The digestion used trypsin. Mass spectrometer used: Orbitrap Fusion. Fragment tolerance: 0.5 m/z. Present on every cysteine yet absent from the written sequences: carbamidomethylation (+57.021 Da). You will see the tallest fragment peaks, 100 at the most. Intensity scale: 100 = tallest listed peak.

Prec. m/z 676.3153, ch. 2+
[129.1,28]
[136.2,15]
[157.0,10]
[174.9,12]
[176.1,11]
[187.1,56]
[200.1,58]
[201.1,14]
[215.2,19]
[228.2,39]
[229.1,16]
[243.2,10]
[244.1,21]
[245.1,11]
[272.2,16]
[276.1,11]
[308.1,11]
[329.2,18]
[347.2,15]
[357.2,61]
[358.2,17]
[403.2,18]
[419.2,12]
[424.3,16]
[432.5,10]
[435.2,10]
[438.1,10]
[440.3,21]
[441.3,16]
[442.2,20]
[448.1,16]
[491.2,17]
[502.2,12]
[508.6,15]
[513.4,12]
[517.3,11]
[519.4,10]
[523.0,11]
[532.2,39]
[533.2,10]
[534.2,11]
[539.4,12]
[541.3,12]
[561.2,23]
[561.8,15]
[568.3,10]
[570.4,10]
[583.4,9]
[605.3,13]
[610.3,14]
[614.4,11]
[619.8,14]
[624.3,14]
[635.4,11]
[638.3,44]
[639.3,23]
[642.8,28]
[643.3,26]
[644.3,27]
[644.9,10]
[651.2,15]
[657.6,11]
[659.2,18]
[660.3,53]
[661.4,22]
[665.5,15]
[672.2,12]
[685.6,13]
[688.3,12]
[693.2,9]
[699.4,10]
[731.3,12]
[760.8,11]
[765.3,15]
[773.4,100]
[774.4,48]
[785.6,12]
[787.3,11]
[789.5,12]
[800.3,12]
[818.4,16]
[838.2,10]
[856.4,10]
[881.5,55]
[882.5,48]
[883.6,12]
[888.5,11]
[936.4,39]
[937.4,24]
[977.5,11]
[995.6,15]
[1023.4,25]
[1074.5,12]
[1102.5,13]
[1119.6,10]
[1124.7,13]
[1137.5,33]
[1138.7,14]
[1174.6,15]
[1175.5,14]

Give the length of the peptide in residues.
11 residues in total.

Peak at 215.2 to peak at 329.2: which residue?
The separation is 114.0, consistent with asparagine (N) at residue mass 114.0.

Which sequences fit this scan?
{"DVNSYLQENNR": "firm"}

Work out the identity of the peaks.
187.1 -> a2, 215.2 -> b2, 329.2 -> b3, 403.2 -> y3, 532.2 -> y4, 533.2 -> y4 isotope, 561.2 -> b5-H2O, 660.3 -> y5, 661.4 -> y5 isotope, 773.4 -> y6, 774.4 -> y6 isotope, 936.4 -> y7, 937.4 -> y7 isotope, 1023.4 -> y8, 1137.5 -> y9, 1138.7 -> y9 isotope

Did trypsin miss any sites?
Zero missed sites.